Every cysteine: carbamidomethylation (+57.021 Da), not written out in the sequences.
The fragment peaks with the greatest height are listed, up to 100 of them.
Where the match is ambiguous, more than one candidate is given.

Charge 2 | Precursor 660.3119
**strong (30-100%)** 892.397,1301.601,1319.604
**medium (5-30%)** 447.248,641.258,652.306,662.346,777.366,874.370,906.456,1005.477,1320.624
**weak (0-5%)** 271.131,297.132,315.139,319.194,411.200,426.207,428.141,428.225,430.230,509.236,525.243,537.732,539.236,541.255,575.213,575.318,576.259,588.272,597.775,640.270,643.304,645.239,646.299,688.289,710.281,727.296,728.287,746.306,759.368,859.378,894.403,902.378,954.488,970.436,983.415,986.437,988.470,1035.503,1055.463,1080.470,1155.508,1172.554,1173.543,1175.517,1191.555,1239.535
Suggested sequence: QWLDDSQQATK
Match confidence: 99%
Elemental formula: C56H86N16O21
Calculated monoisotopic mass: 1318.6153 Da
Backbone bonds with an ion: 8 of 10
Organism: Periconia digitata
Precursor neutral mass: 1318.609 Da
Specificity: one end was not made by the enzyme
Annotated peaks: {"y8": 892.40, "parent": 1319.60, "y9": 1005.48, "y7": 777.37, "y6": 662.35, "b5-17": 641.26, "y8-18": 874.37, "y4": 447.25, "y4-17": 430.23, "b2": 315.14, "b6-17": 728.29, "y10": 1191.56, "y5": 575.32, "b3-17": 411.20, "b3": 428.23, "y3": 319.19, "y7-18": 759.37, "b6-18": 727.30, "b5-18": 640.27, "b2-18": 297.13, "b8-18": 983.42, "b4-18": 525.24, "y10-18": 1173.54, "y9-17": 988.47, "b10-18": 1155.51}

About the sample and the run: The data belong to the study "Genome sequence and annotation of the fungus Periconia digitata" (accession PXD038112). This sample is of Periconia digitata origin. Experimental condition: strain: Y3 (CNCM I-4278); material: mycelium. Cleaved with trypsin. Analysis was carried out on timsTOF Pro.